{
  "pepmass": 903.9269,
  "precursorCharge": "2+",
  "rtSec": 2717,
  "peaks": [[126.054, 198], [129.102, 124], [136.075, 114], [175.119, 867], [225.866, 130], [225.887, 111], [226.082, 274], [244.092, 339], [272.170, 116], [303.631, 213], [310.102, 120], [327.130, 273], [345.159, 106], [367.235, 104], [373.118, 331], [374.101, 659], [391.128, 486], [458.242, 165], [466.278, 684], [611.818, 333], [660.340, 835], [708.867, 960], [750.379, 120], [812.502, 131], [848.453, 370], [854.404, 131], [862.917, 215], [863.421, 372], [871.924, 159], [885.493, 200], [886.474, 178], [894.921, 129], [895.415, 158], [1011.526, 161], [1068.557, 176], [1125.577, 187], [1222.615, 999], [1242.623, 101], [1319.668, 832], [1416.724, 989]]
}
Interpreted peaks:
| m/z | ion |
|---|---|
| 175.119 | y1+ |
| 466.278 | y3+ |
| 848.453 | y7+ |
| 1011.526 | y8+ |
| 1068.557 | y9+ |
| 1125.577 | y10+ |
| 1222.615 | y11+ |
| 611.818 | y11++ |
| 1319.668 | y12+ |
| 660.340 | y12++ |
| 1416.724 | y13+ |
| 708.867 | y13++ |
| 244.092 | b2+ |
| 391.128 | b3+ |
| 226.082 | b2-H2O+ |
| 327.130 | b3-CH4SO+ |
| 373.118 | b3-H2O+ |
| 374.101 | b3-NH3+ |
| 871.924 | prec-CH4SO++ |
| 894.921 | prec-H2O++ |
| 895.415 | prec-NH3++ |
| 136.075 | immonium Y |
Peptide call: QDM(+15.99)PPPGGYGPIDYKR
Confidence: very strong
Modifications: oxidation on M3
Explained intensity: 78%
Organism: Homo sapiens
Observed mass: 1805.839 Da

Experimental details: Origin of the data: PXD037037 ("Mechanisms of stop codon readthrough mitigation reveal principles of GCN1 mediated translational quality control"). The study covers Caenorhabditis elegans and Homo sapiens. The digestion used trypsin. Which instrument and fragmentation? Q Exactive HF and HCD.